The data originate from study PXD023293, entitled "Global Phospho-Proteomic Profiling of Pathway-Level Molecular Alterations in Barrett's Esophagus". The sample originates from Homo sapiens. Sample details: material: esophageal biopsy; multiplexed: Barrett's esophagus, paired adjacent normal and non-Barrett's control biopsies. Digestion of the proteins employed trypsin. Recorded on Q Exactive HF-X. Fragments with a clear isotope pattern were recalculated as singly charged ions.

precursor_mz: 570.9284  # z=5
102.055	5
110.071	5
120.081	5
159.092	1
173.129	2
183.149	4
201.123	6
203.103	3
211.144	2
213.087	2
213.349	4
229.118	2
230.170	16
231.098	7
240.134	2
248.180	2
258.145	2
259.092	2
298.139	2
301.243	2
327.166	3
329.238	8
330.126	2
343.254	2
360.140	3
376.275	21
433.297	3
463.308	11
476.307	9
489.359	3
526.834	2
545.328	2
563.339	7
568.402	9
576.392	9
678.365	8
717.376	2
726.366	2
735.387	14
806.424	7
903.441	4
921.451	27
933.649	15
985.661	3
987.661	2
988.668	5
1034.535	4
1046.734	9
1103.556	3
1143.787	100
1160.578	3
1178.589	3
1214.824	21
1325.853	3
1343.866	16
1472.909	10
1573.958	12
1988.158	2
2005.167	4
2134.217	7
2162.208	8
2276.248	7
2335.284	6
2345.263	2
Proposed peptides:
* (+229.16)-VFSN(+0.98)GADLSGVTEEAPLK(+229.16)LSK(+229.16), 0.99
Modifications: a TMT 6/10/11-plex tag on the N-terminus, deamidation on N4, a TMT 6/10/11-plex tag on K18 and a TMT 6/10/11-plex tag on K21
Calculated mass: 2849.5995 Da
Intensity explained: 85%
Bonds covered: 19 of 20
From protein: Alpha-1-antitrypsin (SERPINA1, P01009)
Residues: 335-355
Organism: Homo sapiens
Explained peaks: 102.055 imm. E, 120.081 imm. F, 173.129 internal LS-CO, 183.149 internal PL-CO, 201.123 internal LS, 203.103 internal TE-CO, 211.144 internal PL, 213.087 internal TE-H2O, 229.118 internal DL, 230.170 intact tag, 231.098 internal TE, 240.134 internal LSG-H2O, 258.145 internal LSG, 259.092 internal EE, 298.139 internal EAP, 301.243 a(1), 329.238 b(1), 360.140 internal TEE, 376.275 y(1), 463.308 y(2), 476.307 b(2), 545.328 b(3)-H2O, 563.339 b(3), 568.402 internal PLK(+229.16), 576.392 y(3), 678.365 b(4), 717.376 b(5)-H2O, 735.387 b(5), 806.424 b(6), 903.441 b(7)-H2O, 921.451 b(7), 933.649 y(4), 1034.535 b(8), 1046.734 y(5), 1103.556 b(9)-H2O, 1143.787 y(6), 1160.578 b(10)-H2O, 1178.589 b(10), 1214.824 y(7), 1325.853 y(8)-H2O, 1343.866 y(8), 1472.909 y(9), 1573.958 y(10)